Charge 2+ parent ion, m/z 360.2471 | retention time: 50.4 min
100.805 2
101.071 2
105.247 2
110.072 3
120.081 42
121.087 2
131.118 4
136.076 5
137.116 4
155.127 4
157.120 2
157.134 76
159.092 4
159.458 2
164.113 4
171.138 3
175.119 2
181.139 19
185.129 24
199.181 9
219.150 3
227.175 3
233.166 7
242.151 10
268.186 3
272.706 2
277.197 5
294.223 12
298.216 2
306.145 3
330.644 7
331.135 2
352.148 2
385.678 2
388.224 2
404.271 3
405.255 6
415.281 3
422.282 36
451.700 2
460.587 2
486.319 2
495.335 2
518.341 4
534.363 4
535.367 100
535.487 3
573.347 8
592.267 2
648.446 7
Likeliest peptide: LAAAVLR[+6.0201] [0.80]
Neutral mass: 718.480 Da
Matched peaks:
  157.13 a2
  164.11 y1-NH3
  181.14 y1
  185.13 b2
  242.15 int AAV
  268.19 y5^2+
  277.20 y2-NH3
  294.22 y2
  518.34 y5-NH3
  535.37 y5

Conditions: The material is from Homo sapiens. Sample conditions: strain: SNU-1; material: cells; health: stomach cancer; fraction: fraction 7. Digested with trypsin. How were the spectra acquired? On Q Exactive, using HCD.